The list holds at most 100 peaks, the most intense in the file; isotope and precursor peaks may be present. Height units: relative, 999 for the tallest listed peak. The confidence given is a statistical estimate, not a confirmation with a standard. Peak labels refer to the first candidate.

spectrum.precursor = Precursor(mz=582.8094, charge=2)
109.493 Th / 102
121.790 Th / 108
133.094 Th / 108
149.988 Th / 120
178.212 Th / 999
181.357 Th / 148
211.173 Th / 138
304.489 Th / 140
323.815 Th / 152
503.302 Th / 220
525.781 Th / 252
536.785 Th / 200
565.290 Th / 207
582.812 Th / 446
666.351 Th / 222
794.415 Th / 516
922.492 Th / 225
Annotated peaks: 503.302: y_4, 666.351: y_5 +Y, 794.415: y_6 +Q, 922.492: y_7 +Q, 582.812: precursor++
Top candidate: K(+114.04)QQYSIQR, near certain
Calculated mass: 1163.6047 Da
Precursor mass error: -0.4 ppm
Cleavages seen: 4 of 7
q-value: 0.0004
Source protein: Ubiquitin-protein ligase E3C (UBE3C, Q15386)
Order not shown by the fragments: S5-R8

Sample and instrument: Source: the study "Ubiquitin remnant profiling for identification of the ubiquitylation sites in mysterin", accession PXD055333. Source organism: Homo sapiens. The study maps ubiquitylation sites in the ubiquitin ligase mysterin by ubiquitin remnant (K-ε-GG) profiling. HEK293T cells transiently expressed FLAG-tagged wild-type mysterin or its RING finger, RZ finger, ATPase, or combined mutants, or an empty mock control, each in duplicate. Recorded for this sample: strain: HEK293T; material: cells; genotype: mysterin RING finger mutant (H4014N) overexpression; extract: K-ε-GG ubiquitin remnant peptide enrichment. Peptides were generated by digestion with trypsin. How were the spectra acquired? On Orbitrap Fusion Lumos, using HCD.